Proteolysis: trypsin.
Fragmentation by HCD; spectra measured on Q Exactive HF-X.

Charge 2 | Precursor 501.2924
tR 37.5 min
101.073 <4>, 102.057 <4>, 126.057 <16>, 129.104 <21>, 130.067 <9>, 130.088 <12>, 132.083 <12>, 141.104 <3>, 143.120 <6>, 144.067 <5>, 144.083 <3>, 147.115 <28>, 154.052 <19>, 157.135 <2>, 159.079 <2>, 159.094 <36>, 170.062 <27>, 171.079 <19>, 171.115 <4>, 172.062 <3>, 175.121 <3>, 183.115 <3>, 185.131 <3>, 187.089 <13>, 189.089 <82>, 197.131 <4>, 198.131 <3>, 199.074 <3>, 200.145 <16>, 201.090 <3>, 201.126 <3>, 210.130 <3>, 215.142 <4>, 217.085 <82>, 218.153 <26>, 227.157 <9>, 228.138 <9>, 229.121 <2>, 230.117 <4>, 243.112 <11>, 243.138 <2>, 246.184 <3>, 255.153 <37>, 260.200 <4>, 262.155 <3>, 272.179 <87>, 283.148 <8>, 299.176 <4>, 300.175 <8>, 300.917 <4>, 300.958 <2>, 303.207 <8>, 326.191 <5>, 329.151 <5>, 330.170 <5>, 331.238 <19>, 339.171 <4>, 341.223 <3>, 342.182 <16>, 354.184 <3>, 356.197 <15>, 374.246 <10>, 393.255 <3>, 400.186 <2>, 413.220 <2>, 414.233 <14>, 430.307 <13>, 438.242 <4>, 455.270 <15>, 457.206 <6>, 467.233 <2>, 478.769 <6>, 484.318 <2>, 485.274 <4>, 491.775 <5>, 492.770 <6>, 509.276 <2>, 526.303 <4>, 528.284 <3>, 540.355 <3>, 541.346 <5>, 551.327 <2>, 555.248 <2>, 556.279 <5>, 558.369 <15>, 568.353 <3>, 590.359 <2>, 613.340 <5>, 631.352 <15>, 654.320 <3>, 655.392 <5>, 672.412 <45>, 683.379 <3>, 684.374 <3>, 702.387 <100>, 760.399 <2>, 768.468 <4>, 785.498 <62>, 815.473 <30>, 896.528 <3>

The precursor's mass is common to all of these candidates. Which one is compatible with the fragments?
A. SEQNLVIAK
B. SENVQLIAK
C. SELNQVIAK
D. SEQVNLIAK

C

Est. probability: 99%
What each peak is: a2 189.089, b2 217.085, y7 785.498, y6 672.412, y1 147.115, y2 218.153, y1-H2O 129.104, y3 331.238, int NQV 342.182, int LNQV 455.270, int LNQ 356.197, y5 558.369, y4 430.307, y1-NH3 130.088, y5-NH3 541.346, b3 330.170, y6-NH3 655.392, E immonium 102.057, Q immonium 101.073, y7-NH3 768.468, y8-H2O 896.528, b2-H2O 199.074, y7++ 393.255, y2-NH3 201.126, int QVI 341.223, b6-NH3 654.320, b5-NH3 555.248
Probable second peptide in the scan: WIAEQAGVK/2 at m/z 501.28, with y2 246.184, b2 300.175, y3 303.207, y4 374.246, y6 631.352, y7 702.387, y8 815.473